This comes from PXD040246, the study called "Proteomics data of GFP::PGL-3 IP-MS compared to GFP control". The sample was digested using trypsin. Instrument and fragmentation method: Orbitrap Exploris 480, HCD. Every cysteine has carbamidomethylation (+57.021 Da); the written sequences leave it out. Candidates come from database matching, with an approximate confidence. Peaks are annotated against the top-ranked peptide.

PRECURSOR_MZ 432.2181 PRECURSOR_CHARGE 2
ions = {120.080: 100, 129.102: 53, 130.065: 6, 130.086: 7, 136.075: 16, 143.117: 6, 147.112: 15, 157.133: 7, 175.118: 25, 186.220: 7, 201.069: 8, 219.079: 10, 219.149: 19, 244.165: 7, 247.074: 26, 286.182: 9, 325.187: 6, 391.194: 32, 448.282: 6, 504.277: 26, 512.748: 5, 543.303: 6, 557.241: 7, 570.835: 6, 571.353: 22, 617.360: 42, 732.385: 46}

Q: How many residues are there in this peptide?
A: It has 7 residues.

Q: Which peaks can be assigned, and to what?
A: y1 at 175.118 | a2 at 219.079 | b2 at 247.074 | y3 at 391.194 | y4 at 504.277 | y5 at 617.360 | y6 at 732.385

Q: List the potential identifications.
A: MDLLSER (firm, 99%)